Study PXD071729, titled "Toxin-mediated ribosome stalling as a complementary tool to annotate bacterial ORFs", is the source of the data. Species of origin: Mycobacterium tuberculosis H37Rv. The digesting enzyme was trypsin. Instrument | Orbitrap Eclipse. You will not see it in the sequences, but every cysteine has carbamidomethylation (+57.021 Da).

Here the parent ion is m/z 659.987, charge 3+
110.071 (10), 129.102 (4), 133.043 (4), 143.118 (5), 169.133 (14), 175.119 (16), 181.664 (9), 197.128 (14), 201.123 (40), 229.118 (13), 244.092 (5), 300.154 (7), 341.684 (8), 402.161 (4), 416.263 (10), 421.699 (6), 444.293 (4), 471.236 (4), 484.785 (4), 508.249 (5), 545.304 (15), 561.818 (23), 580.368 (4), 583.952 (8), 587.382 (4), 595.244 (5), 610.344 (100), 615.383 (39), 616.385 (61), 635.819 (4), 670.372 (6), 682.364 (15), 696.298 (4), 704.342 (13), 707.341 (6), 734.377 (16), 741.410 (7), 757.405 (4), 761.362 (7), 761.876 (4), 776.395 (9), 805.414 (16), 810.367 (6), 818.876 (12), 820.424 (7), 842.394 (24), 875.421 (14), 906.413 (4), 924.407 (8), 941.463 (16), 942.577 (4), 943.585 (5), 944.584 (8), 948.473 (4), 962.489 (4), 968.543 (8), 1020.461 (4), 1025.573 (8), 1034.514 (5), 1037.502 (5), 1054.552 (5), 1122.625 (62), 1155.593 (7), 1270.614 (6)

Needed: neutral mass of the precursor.
The value is 1976.939 Da, the product of (m/z − 1.00728) and 3.

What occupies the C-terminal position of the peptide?
R (arginine).

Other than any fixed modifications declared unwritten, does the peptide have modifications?
No modification to report.

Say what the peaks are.
175.119 [y1]; 416.263 [y3]; 545.304 [y4]; 682.364 [y5]; 341.684 [y5^2]; 842.394 [y6]; 421.699 [y6^2]; 941.463 [y7]; 471.236 [y7^2]; 1054.552 [y8]; 1155.593 [y9]; 1270.614 [y10]; 635.819 [y10^2]; 704.342 [y11^2]; 761.362 [y12^2]; 818.876 [y13^2]; 875.421 [y14^2]; 583.952 [y14^3]; 229.118 [b2]; 924.407 [b8]; 1037.502 [b9]; 810.367 [y13-NH3^2]; 1020.461 [b9-NH3]; 201.123 [a2]; 508.249 [int HEIQ]; 110.071 [imm. H]; 133.043 [imm. C(cam)]

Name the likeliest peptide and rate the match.
DLLDNHDTIVCHEIQR, probability 99%